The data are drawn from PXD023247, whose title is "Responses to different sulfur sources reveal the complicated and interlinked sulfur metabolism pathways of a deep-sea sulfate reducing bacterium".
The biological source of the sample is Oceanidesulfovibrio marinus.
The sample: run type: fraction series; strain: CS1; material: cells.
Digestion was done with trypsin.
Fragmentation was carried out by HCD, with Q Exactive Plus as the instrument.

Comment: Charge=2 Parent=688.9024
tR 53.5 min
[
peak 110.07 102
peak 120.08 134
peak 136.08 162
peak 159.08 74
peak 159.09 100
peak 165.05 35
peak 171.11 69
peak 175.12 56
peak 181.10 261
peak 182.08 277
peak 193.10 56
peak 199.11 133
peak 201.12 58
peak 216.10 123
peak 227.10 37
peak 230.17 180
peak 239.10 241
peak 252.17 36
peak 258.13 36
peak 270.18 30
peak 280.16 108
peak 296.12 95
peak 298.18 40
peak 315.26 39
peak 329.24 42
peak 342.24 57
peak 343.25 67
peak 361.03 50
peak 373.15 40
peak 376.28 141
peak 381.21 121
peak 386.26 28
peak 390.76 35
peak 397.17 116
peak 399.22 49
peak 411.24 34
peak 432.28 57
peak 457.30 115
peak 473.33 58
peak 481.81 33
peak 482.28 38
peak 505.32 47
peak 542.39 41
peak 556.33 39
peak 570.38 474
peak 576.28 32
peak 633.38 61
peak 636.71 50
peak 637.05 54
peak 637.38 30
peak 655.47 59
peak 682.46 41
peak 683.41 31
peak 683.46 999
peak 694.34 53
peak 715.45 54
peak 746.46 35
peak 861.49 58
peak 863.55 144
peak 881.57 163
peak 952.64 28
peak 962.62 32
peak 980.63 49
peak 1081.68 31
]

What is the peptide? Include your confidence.
[+229.1629]-VGALLPTVTGGY (confidence 0.99)

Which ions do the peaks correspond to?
[(683.46, "b5"), (570.38, "b4"), (182.08, "y1"), (181.10, "int. PT-H2O"), (239.10, "y2"), (230.17, "tag ion"), (881.57, "b7"), (136.08, "Imm-Y"), (863.55, "b7-H2O"), (199.11, "int. PT"), (216.10, "int. TGG"), (397.17, "y4"), (457.30, "b3"), (280.16, "int. PTV-H2O"), (296.12, "y3"), (159.08, "int. TG"), (171.11, "int. PT-CO"), (655.47, "a5"), (201.12, "int. TV"), (694.34, "y7"), (980.63, "b8"), (399.22, "int. PTVT"), (329.24, "b1"), (542.39, "a4"), (298.18, "int. PTV"), (962.62, "b8-H2O"), (1081.68, "b9"), (386.26, "b2"), (952.64, "a8")]

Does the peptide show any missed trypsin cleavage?
The peptide contains none.

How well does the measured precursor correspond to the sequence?
With a calculated m/z of 688.9030, the error comes to -0.8 ppm.

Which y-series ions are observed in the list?
y1, y2, y3, y4 and y7.

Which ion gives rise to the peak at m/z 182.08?
mz=182.08; ion=y1; description=the last residue (Y), charge 1+